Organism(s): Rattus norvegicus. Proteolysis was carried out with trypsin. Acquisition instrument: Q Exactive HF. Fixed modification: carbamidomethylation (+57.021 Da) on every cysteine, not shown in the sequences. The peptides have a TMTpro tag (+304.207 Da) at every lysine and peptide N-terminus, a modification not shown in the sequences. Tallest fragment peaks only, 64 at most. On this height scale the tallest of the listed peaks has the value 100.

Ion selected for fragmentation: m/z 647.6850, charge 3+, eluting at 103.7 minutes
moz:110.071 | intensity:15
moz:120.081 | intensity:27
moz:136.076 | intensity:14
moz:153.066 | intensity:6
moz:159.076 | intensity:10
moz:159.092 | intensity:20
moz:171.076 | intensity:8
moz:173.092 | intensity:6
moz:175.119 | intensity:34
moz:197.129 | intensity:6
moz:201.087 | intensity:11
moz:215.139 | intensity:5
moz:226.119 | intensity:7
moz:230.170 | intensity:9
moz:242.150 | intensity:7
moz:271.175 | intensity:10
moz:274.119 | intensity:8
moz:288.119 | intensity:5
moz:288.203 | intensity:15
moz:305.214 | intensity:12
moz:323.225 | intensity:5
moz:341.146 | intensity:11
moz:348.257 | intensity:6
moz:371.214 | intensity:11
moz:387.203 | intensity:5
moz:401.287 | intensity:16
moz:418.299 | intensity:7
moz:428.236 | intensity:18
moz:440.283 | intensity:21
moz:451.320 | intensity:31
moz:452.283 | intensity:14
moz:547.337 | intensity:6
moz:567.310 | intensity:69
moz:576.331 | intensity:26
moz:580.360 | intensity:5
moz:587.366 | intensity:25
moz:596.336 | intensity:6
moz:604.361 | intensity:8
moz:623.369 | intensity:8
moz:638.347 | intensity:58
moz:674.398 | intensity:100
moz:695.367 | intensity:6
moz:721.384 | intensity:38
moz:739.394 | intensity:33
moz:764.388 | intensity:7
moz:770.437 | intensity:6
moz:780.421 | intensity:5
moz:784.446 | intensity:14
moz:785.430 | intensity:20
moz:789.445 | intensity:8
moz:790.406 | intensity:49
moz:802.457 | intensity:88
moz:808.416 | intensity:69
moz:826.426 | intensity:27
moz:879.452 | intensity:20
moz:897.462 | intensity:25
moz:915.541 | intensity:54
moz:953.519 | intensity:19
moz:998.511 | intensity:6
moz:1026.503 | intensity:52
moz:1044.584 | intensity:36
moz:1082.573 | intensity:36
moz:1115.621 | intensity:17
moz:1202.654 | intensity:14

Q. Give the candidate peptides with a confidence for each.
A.
#1 FDATSAELQSWILR | 0.99

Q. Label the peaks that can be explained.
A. 120.08 imm F | 159.08 int(SA) | 159.09 imm W | 173.09 int(AT) | 175.12 y1+ | 201.09 int(AE) | 242.15 int(LQ) | 271.18 y2-NH3+ | 274.12 int(SW) | 288.12 int(DAT) | 288.20 y2+ | 305.21 tag ion | 387.20 int(SWI) | 401.29 y3+ | 452.28 b1+ | 567.31 b2+ | 587.37 y4+ | 638.35 b3+ | 674.40 y5+ | 721.38 b4-H2O+ | 739.39 b4+ | 784.45 y6-H2O+ | 785.43 y6-NH3+ | 802.46 y6+ | 808.42 b5-H2O+ | 826.43 b5+ | 879.45 b6-H2O+ | 897.46 b6+ | 915.54 y7+ | 998.51 a7+ | 1026.50 b7+ | 1044.58 y8+ | 1115.62 y9+ | 1202.65 y10+

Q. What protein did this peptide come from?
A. Utrophin (Utrn, G3V7L1), residues 692 to 705.

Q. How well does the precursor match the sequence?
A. Calculation gives m/z 647.6849, hence an error of +0.2 ppm.

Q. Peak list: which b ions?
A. b1, b2, b3, b4, b5, b6 and b7.

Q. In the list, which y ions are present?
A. y1, y2, y3, y4, y5, y6, y7, y8, y9 and y10.